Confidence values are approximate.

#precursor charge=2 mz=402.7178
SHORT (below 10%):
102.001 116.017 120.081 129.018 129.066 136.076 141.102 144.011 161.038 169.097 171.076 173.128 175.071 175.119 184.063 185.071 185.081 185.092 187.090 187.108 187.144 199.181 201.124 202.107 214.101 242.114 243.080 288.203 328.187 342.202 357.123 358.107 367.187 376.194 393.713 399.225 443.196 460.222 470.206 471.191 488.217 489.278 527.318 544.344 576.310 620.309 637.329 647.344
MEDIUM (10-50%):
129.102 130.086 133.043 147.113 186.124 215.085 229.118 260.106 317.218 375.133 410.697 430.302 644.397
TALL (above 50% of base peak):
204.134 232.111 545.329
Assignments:
147.113	y1 +K
204.134	y2 +G
317.218	y3 +I
430.302	y4 +L
545.329	y5 +N[Deamidated]
644.397	y6 +V
260.106	b2 +C[Carbamidomethyl]V
375.133	b3 +N[Deamidated]
488.217	b4 +L
129.102	y1-H2O
130.086	y1-NH3
186.124	y2-H2O
187.108	y2-NH3
357.123	b3-H2O
358.107	b3-NH3
470.206	b4-H2O
471.191	b4-NH3
133.043	a1
232.111	a2
460.222	a4
393.713	p-H2O²⁺
201.124	int. N[Deamidated]L-CO
229.118	int. N[Deamidated]L
328.187	int. VN[Deamidated]L
342.202	int. N[Deamidated]LI
399.225	int. N[Deamidated]LIG
Plausible peptides: {"C[Carbamidomethyl]VN[Deamidated]LIGK": "99%"}
Modified residues: carbamidomethylation on C1 and deamidation on N3; Chemical formula: C34H61N9O11S; Matched intensity: 75%; Bonds covered: 6 of 6; From protein: Fibrillin-1 (FBN1, P35555); Residues: 1171-1177; Measured neutral mass: 803.421 Da; Order not shown by the fragments: none

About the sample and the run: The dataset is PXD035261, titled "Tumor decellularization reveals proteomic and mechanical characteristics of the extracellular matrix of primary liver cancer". The material is from Homo sapiens. Enzymatic digestion was performed using trypsin. The spectra come from Orbitrap Fusion Lumos, and fragmentation was by HCD.